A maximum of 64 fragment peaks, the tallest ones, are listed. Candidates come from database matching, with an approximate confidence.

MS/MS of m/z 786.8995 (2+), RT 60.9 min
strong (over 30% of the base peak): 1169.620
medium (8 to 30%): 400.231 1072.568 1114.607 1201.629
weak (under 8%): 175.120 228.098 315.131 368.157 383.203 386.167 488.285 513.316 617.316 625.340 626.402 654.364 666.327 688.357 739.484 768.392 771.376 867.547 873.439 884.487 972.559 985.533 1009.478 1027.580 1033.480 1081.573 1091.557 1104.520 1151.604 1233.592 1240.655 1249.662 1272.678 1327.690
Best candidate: SSASAPSTVPAEALER - 0.99
Mods: none; Elemental formula: C65H109N19O26; Calculated mass: 1571.7791 Da; Mass error: +3.4 ppm; Intensity explained: 62%; From protein: Regulator of chromosome condensation RCC1 (BN1205_034310, B9QGB2); Residues: 213-228; Neutral mass: 1571.784 Da; Residues whose order the peaks leave open: S1-A3, V9-E12, A13-E15
Ions assigned: y1 175.120, y4 488.285, y8 884.487, y9 985.533, y10 1072.568, y11 1169.620, y12 1240.655, y13 1327.690, y7-17 768.392, y11-18 1151.604, b3-18 228.098, b4-18 315.131, b5-18 386.167

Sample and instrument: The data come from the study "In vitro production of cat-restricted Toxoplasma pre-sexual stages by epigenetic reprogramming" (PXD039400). Organisms in this study: Homo sapiens and Toxoplasma gondii RH. Digestion enzyme: trypsin. The instrument in this experiment was Q Exactive HF.